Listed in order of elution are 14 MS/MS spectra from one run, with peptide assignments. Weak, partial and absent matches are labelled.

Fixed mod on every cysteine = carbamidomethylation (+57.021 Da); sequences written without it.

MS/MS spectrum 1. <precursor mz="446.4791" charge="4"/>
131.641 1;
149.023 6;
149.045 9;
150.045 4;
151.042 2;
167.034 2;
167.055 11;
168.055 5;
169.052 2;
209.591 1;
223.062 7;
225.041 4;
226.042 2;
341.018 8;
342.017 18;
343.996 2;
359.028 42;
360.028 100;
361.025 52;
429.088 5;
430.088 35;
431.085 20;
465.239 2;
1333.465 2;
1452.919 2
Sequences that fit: not identified

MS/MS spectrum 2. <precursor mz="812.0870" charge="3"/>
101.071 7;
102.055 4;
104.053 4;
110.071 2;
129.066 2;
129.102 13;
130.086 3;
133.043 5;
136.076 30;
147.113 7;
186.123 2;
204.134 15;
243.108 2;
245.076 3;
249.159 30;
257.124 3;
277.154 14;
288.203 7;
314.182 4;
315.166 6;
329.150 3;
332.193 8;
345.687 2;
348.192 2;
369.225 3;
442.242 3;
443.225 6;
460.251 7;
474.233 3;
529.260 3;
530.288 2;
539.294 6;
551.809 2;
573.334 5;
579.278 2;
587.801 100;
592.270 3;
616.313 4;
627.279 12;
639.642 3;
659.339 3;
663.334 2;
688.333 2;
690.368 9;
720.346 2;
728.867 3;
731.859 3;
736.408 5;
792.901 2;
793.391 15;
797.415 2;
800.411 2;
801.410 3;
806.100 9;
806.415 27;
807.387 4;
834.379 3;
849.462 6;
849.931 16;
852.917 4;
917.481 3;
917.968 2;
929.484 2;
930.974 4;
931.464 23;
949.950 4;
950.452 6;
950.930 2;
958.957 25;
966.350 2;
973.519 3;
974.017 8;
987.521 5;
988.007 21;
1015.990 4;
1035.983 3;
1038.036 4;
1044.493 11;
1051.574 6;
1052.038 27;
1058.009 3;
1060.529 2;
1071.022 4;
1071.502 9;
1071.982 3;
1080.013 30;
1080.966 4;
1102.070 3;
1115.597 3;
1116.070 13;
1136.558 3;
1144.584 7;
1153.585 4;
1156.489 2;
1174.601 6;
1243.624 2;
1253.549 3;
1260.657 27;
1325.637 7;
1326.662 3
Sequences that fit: unidentified

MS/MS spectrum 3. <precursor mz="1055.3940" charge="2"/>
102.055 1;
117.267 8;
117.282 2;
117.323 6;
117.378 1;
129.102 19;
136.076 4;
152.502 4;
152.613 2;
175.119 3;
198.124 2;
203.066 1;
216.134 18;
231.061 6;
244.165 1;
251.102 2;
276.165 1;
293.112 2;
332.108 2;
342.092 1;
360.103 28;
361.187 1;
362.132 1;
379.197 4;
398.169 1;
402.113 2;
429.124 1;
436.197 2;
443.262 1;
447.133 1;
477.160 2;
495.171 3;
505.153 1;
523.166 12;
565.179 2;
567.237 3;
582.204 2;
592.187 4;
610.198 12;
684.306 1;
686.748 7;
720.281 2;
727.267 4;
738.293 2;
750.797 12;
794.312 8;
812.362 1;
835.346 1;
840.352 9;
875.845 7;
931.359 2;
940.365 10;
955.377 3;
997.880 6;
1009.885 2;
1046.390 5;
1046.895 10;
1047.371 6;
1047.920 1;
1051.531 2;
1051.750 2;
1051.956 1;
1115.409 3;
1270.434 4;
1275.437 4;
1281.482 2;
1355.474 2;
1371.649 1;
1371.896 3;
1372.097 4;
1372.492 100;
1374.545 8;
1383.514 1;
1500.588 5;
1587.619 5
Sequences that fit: unknown

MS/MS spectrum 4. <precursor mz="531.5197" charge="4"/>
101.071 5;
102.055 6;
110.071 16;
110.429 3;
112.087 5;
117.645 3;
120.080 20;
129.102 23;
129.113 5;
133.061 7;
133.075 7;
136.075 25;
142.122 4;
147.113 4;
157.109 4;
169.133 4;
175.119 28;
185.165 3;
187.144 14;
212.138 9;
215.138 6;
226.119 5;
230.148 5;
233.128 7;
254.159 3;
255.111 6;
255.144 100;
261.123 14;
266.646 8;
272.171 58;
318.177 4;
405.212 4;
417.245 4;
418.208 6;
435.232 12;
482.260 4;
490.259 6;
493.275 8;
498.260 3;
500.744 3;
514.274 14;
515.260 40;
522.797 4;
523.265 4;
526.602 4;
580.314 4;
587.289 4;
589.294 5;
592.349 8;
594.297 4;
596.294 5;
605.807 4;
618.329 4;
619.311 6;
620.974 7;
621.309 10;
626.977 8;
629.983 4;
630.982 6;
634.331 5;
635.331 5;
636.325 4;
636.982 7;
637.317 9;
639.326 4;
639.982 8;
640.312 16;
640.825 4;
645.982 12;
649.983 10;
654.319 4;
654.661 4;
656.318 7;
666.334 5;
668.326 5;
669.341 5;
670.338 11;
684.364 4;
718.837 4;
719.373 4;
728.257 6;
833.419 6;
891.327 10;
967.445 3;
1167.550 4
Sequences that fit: none found

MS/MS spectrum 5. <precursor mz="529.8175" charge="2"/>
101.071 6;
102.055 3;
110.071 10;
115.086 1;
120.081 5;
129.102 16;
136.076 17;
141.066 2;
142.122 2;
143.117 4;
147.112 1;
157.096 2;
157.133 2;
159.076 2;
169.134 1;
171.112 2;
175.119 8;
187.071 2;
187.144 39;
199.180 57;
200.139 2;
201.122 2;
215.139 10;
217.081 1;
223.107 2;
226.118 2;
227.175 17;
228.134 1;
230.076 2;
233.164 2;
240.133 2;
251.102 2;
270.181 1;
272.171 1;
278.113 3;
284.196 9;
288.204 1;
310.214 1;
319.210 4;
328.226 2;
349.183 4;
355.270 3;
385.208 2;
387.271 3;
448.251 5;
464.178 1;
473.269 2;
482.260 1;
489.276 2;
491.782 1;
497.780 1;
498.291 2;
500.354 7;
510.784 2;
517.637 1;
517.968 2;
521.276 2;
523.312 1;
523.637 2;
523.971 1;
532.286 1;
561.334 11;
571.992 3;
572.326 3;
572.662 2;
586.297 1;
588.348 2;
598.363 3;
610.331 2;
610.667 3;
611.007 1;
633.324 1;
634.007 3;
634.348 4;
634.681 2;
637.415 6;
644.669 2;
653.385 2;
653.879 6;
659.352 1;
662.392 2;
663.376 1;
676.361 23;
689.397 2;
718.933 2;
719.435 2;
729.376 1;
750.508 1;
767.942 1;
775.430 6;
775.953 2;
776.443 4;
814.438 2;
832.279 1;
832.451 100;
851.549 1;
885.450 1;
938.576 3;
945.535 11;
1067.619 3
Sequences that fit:
1) IIGVDLVSSR - highly likely, 90%
Fragment annotation: 129.102 (int(GV-CO)), 143.117 (int(IG-CO)), 157.096 (int(GV)), 171.112 (int(IG)), 175.119 (y1), 199.180 (a2), 227.175 (b2), 270.181 (int(IGV)), 284.196 (b3), 349.183 (y3), 385.208 (int(IGVD)), 448.251 (y4), 473.269 (y9++), 498.291 (b5), 561.334 (y5), 676.361 (y6), 775.430 (y7), 814.438 (y8-H2O), 832.451 (y8), 945.535 (y9)
Probable co-eluting peptide: TLADYNIQKESTLHLVLR, charge 4, m/z 529.29; its peaks: 215.139 (b2), 288.204 (y2), 387.271 (y3), 500.354 (y4), 637.415 (y5), 851.549 (y7), 938.576 (y8), 1067.619 (y9)

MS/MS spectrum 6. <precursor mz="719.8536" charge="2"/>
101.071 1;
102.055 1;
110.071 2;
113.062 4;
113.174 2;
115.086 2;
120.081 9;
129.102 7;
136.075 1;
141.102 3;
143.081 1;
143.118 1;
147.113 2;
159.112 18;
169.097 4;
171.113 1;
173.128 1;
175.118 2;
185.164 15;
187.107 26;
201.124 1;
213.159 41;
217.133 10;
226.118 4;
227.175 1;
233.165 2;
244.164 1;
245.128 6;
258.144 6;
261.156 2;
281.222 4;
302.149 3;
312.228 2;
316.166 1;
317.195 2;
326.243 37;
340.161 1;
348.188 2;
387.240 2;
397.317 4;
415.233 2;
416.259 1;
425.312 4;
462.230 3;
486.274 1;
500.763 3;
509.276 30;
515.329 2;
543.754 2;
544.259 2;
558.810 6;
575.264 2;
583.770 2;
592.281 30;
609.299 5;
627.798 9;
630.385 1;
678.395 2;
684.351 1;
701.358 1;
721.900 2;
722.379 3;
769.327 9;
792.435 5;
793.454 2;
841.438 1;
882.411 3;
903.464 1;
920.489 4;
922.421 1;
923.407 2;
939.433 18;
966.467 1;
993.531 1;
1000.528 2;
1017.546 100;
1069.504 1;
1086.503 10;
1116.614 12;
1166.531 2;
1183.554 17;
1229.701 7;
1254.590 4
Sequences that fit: no confident match
Seems to contain ions of: SVAPFGLCFNSNK, charge 2, m/z 720.85; its peaks: 147.113 (y1), 187.107 (b2), 258.144 (b3), 261.156 (y2), 348.188 (y3), 462.230 (y4), 609.299 (y5), 769.327 (y6), 882.411 (y7), 939.433 (y8), 1086.503 (y9), 1183.554 (y10), 1254.590 (y11)

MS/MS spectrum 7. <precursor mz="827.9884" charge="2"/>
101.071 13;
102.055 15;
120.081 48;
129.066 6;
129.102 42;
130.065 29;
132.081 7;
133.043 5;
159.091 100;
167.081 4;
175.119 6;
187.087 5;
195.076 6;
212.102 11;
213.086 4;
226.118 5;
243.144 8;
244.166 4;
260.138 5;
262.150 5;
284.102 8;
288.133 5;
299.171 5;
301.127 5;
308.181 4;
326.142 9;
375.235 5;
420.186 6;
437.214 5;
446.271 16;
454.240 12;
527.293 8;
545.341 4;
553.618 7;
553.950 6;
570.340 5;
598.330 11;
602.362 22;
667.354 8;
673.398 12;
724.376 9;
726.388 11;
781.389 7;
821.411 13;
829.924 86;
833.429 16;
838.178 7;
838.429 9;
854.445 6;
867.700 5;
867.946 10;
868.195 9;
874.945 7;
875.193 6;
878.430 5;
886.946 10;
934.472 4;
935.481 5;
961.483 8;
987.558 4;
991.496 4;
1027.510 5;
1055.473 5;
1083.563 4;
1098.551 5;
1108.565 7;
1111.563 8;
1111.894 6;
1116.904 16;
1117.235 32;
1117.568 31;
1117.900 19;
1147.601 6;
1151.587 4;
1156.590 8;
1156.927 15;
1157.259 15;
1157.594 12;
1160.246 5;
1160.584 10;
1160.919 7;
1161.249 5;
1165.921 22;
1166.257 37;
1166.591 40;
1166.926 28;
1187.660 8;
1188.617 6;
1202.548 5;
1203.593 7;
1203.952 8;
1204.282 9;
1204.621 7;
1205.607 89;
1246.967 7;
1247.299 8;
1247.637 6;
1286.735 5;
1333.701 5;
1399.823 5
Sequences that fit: no peptide assigned

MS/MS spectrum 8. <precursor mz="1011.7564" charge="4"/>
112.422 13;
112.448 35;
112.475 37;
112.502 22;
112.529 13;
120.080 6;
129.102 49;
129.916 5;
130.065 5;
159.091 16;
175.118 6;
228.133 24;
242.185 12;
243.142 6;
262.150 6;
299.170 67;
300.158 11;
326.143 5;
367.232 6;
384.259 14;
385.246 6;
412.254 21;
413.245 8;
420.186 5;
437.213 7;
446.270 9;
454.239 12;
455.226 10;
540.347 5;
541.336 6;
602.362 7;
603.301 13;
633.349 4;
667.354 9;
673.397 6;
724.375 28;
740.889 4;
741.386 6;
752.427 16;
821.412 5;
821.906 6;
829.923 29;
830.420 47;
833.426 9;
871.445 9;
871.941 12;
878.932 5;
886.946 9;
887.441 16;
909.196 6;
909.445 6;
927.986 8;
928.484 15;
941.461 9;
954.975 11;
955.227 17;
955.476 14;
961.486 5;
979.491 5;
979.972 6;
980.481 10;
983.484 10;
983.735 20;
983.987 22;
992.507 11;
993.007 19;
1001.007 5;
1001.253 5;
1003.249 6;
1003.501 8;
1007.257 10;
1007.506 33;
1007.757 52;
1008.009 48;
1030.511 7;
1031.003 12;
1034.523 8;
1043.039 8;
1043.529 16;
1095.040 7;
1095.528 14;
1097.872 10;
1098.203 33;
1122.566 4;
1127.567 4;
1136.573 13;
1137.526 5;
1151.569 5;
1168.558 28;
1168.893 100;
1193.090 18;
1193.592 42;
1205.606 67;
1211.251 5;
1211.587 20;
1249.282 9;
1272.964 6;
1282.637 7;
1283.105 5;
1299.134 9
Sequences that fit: none found

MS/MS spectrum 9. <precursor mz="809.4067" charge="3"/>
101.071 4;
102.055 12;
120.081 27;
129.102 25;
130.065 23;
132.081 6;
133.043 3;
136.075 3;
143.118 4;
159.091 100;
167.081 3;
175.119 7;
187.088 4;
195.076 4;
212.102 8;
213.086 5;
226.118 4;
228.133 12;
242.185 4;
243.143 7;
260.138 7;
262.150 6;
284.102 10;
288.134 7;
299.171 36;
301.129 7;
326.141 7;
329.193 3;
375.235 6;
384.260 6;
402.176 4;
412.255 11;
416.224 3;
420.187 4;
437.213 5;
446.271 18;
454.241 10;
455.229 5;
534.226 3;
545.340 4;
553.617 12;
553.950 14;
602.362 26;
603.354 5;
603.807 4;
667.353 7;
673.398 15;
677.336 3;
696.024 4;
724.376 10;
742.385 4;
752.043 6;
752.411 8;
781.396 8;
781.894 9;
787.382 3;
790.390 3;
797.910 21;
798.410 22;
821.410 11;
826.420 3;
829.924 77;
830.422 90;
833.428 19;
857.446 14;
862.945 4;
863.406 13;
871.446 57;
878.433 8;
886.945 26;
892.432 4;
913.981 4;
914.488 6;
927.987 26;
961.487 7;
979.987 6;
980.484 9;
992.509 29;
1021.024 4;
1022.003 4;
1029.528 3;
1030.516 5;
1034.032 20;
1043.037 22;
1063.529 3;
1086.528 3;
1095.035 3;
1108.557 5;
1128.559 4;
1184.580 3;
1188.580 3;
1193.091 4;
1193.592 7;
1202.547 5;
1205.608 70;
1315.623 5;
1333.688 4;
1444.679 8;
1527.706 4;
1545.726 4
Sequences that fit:
1) GIPESFKQISEFSLGENFSPGR - about even, 40%
Fragment annotation: 101.071 (Q immonium), 102.055 (E immonium), 120.081 (F immonium), 143.118 (a2), 175.119 (y1), 329.193 (y3), 416.224 (y4), 677.336 (y6), 863.406 (y8), 1128.559 (y20++)
Probable co-eluting peptide: LNALKPDNRIESEGGFIETWNPNNKPFQCAGVALSR, charge 5, m/z 809.41; its peaks: 228.133 (b2), 262.150 (y2), 299.171 (b3), 375.235 (y3), 412.255 (b4), 446.271 (y4), 545.340 (y5), 602.362 (y6), 673.398 (y7), 833.428 (y8), 961.487 (y9), 1108.557 (y10), 1205.608 (y11)

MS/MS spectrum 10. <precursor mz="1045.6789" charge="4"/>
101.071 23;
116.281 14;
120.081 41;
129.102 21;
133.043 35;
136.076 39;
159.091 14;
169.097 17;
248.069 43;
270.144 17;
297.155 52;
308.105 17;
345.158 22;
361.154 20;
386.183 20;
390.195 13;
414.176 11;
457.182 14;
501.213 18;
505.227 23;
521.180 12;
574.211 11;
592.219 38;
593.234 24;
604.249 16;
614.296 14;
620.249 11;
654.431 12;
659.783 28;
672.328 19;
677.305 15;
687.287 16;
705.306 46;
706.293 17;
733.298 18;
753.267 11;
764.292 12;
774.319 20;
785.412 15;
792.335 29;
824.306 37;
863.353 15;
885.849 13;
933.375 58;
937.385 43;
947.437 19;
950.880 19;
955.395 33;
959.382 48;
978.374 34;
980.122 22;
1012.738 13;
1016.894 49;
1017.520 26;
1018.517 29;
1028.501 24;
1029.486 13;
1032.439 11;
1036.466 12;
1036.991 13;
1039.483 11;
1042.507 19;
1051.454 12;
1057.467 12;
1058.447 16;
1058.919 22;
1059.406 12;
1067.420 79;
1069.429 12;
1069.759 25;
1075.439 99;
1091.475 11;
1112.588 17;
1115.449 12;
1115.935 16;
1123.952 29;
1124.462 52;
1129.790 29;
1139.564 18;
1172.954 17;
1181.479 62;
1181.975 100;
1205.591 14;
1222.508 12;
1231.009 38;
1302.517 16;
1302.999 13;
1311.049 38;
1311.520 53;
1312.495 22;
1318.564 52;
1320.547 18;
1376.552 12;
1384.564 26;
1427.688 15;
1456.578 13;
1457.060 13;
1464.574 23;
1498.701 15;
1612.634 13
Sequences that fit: unknown
Seems to contain ions of: SCICALSYPAQCFCVDITDFCYEPCKPSEDDKEN, charge 4, m/z 1045.43; its peaks: 248.069 (b2), 361.154 (b3), 390.195 (y3), 505.227 (y4), 592.219 (b5), 620.249 (y5), 705.306 (b6), 792.335 (b7), 933.375 (y8), 955.395 (b8), 1318.564 (y11)

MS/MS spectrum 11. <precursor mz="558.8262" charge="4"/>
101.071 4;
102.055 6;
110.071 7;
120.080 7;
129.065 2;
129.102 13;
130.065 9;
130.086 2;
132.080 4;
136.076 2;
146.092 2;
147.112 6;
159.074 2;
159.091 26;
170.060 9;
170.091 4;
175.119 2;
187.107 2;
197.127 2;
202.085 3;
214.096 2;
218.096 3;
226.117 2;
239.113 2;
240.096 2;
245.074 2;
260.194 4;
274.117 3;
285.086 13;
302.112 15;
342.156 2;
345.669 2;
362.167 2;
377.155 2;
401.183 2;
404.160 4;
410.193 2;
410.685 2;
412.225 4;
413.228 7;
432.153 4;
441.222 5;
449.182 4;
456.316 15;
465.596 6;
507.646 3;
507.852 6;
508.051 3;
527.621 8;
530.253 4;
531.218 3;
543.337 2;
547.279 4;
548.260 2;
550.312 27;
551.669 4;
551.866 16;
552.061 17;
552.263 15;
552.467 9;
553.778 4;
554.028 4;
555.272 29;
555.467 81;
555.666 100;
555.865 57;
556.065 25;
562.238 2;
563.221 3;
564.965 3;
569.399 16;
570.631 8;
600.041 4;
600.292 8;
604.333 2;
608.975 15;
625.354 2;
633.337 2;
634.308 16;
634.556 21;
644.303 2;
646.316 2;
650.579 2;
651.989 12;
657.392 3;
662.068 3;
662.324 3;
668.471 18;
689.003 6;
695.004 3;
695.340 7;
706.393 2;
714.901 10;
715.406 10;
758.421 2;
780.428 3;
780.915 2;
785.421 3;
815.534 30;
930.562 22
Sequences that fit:
1) KTILVLFINDRLVECSALK - less likely, 30%
Fragment annotation: 102.055 (E immonium), 120.080 (F immonium), 129.102 (y1-H2O), 130.086 (y1-NH3), 147.112 (y1), 260.194 (y2), 456.316 (b4), 657.392 (b11++), 668.471 (b6), 815.534 (b7)

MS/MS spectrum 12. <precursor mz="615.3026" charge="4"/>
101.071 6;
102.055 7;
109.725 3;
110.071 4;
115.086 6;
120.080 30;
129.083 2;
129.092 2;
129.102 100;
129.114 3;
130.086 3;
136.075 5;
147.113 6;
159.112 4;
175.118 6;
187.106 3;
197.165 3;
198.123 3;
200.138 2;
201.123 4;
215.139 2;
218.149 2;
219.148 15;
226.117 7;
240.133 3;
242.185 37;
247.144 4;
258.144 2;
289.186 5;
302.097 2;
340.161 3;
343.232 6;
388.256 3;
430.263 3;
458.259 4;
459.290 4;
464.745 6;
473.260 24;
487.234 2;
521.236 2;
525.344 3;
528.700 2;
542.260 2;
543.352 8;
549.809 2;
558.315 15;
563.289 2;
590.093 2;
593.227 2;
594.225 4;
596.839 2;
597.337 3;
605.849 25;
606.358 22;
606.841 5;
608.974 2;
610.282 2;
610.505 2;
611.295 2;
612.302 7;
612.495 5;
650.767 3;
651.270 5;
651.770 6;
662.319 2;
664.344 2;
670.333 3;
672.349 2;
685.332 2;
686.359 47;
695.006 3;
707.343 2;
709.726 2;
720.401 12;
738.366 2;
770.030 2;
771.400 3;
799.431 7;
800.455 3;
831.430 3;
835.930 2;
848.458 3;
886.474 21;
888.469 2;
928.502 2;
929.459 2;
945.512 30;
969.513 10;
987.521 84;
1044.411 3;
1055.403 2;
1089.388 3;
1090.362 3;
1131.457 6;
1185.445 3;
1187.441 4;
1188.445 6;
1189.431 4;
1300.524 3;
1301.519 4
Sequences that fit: no confident match

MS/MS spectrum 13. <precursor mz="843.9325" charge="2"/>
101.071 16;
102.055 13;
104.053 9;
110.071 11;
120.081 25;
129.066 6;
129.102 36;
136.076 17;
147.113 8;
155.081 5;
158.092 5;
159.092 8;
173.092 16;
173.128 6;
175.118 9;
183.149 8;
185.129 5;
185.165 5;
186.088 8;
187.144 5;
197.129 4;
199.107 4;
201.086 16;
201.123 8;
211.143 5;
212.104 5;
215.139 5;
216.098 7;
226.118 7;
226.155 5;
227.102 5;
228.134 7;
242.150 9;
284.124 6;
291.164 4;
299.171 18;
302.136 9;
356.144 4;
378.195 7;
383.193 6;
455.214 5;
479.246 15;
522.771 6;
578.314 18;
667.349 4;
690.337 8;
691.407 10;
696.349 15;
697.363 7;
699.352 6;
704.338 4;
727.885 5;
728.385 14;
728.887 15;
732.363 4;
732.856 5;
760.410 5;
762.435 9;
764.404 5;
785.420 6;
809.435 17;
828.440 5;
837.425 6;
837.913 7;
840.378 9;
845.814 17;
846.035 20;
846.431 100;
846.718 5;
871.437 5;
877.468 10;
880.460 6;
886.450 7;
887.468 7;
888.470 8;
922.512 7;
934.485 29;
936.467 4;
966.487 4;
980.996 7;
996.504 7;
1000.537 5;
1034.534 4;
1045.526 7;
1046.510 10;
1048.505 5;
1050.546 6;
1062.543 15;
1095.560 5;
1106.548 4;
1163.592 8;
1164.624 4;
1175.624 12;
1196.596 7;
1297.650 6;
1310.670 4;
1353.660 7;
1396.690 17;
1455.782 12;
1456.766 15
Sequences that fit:
1) LFEGTHVPDIVSTSGK - about even, 45%
Fragment annotation: 102.055 (E immonium), 110.071 (H immonium), 120.081 (F immonium), 129.102 (y1-H2O), 147.113 (y1), 291.164 (y3), 479.246 (y5), 578.314 (y6), 691.407 (y7), 886.450 (y9-NH3), 1297.650 (y13), 1396.690 (b13)

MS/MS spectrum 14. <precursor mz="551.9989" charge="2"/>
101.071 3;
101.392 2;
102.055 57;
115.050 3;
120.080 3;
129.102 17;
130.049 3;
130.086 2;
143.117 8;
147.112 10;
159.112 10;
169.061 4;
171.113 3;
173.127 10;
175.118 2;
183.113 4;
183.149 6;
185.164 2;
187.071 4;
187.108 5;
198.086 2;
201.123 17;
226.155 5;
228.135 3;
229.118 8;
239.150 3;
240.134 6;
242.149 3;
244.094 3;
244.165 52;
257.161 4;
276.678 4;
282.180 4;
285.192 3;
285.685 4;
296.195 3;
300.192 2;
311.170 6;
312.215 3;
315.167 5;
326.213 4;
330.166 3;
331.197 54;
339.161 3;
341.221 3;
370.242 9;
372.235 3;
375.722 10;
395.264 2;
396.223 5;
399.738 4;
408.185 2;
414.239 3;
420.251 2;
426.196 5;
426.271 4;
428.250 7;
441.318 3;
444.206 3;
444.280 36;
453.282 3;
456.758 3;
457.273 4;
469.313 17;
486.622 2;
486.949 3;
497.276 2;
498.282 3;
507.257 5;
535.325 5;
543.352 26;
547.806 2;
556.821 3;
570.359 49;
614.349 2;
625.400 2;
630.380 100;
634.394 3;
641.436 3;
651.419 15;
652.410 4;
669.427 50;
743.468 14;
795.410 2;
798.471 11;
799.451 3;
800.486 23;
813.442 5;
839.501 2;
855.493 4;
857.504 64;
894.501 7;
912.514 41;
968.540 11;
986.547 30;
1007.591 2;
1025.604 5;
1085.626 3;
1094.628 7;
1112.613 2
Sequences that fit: no peptide assigned
Seems to contain ions of: KQIVTVEGGLSVISPK, charge 3, m/z 552.33; its peaks: 147.112 (y1), 244.165 (y2), 257.161 (b2), 331.197 (y3), 370.242 (b3), 444.280 (y4), 469.313 (b4), 543.352 (y5), 570.359 (b5), 630.380 (y6), 669.427 (b6), 743.468 (y7), 798.471 (b7), 800.486 (y8), 855.493 (b8), 857.504 (y9), 912.514 (b9), 986.547 (y10), 1025.604 (b10), 1085.626 (y11)

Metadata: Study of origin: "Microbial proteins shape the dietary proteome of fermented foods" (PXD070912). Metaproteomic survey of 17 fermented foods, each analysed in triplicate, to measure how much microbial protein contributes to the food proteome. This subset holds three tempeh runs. Proteolysis: trypsin. The instrument was Orbitrap Exploris 480, and the fragmentation method was HCD.